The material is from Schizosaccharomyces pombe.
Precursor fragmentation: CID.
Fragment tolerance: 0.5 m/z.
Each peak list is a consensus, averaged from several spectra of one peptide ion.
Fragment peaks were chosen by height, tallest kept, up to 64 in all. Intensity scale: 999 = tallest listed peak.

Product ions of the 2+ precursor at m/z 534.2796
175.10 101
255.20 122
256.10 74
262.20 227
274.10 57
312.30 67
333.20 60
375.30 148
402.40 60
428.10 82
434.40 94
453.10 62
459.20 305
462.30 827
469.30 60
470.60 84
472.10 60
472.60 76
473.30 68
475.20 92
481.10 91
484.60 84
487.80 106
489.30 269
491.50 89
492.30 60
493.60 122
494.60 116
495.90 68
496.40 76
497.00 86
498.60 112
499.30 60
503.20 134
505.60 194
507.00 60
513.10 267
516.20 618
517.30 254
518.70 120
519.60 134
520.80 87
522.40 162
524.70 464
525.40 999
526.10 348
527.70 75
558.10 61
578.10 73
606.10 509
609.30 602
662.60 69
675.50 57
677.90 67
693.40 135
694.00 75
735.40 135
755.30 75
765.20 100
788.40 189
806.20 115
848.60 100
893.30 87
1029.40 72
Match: E[-18.0106]SFLFSLSR (near certain, 98%)
Modified residues: cyclisation to pyroglutamate on E1; Formula: C50H74N12O14; Monoisotopic mass: 1066.5447 Da; Backbone bonds with an ion: 5 of 8; From protein: Ribosome biogenesis regulatory protein homolog (SPBC29A3.16, O59678); Location: 37-45; Taxon: Schizosaccharomyces pombe; Residues the ladder does not order: E1-L4
Peak assignments:
175.10 101 y1
255.20 122 none
256.10 74 none
262.20 227 y2
274.10 57 none
312.30 67 none
333.20 60 none
375.30 148 y3
402.40 60 none
428.10 82 none
434.40 94 none
453.10 62 none
459.20 305 b4
462.30 827 y4
469.30 60 none
470.60 84 none
472.10 60 none
472.60 76 none
473.30 68 none
475.20 92 none
481.10 91 none
484.60 84 none
487.80 106 none
489.30 269 none
491.50 89 none
492.30 60 none
493.60 122 none
494.60 116 none
495.90 68 none
496.40 76 none
497.00 86 none
498.60 112 none
499.30 60 none
503.20 134 none
505.60 194 none
507.00 60 none
513.10 267 none
516.20 618 none
517.30 254 none
518.70 120 none
519.60 134 none
520.80 87 none
522.40 162 none
524.70 464 none
525.40 999 prec-H2O(2+)
526.10 348 prec-NH3(2+)
527.70 75 none
558.10 61 none
578.10 73 none
606.10 509 b5
609.30 602 y5
662.60 69 none
675.50 57 b6-H2O
677.90 67 none
693.40 135 b6
694.00 75 none
735.40 135 none
755.30 75 none
765.20 100 none
788.40 189 b7-H2O
806.20 115 none
848.60 100 none
893.30 87 b8
1029.40 72 none